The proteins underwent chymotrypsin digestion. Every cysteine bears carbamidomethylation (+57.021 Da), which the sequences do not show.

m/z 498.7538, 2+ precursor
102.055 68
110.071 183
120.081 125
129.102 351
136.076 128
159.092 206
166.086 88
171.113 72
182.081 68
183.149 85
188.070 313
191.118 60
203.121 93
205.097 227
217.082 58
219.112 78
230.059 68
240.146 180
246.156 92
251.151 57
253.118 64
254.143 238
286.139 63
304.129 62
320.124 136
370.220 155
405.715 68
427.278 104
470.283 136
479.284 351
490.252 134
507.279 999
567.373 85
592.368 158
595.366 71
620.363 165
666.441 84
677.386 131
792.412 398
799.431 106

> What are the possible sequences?
RVNHIGDW
Chance of being right: 0.99

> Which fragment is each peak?
imm. H at 110.071, imm. W at 159.092, int. IG at 171.113, y(1) at 205.097, int. HI at 251.151, b(4)++ at 254.143, int. IGD at 286.139, y(2) at 320.124, b(3) at 370.220, a(4) at 479.284, b(4)-NH3 at 490.252, b(4) at 507.279, a(5) at 592.368, b(5) at 620.363, b(6) at 677.386, b(7) at 792.412

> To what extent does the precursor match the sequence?
The deviation from the calculated m/z of 498.7541 is -0.7 ppm.